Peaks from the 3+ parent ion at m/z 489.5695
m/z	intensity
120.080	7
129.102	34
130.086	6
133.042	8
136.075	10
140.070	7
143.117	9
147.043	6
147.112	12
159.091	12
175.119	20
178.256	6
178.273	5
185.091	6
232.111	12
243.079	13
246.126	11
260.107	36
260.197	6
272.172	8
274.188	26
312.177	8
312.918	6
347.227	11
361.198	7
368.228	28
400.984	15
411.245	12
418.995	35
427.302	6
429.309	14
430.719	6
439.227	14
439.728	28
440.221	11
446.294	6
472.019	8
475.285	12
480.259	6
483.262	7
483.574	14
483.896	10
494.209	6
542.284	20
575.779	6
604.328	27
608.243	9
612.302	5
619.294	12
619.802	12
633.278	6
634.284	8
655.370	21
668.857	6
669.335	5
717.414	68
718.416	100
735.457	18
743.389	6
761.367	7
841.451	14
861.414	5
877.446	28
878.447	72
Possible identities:
  QTSDGHWLMVHR [99%]
Mods: none
Calculated monoisotopic mass: 1465.6885 Da
Precursor error: -1.2 ppm
Share of listed intensity explained: 16%
Bond coverage: 8 of 11
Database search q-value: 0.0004
From protein: Copine-3 (Cpne3, Q8BT60)
Residues whose order the peaks leave open: Q1-T2, D4-H6
Peak assignments:
* 159.091 = W immonium
* 175.119 = y1
* 312.177 = y2
* 411.245 = y3
* 483.896 = prec-NH3+++
* 542.284 = y4
* 575.779 = y9++
* 608.243 = b6-H2O
* 619.294 = y10++
* 619.802 = y10++ 13C
* 655.370 = y5
* 841.451 = y6
Apparently also in the isolation window: VC(cam)LEQSLK [z=2] - y1 147.112, b2 260.107, y2 260.197, y3 347.227, y4 475.285, y5 604.328, y6 717.414, y7 877.446

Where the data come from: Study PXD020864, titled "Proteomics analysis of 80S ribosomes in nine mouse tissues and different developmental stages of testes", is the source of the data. The sample was sourced from Mus musculus. Conditions of this sample: material: liver; time: adult; extract: 80S ribosome (monosome) proteins. Cleaved with trypsin. Setup: Orbitrap Fusion Lumos, HCD.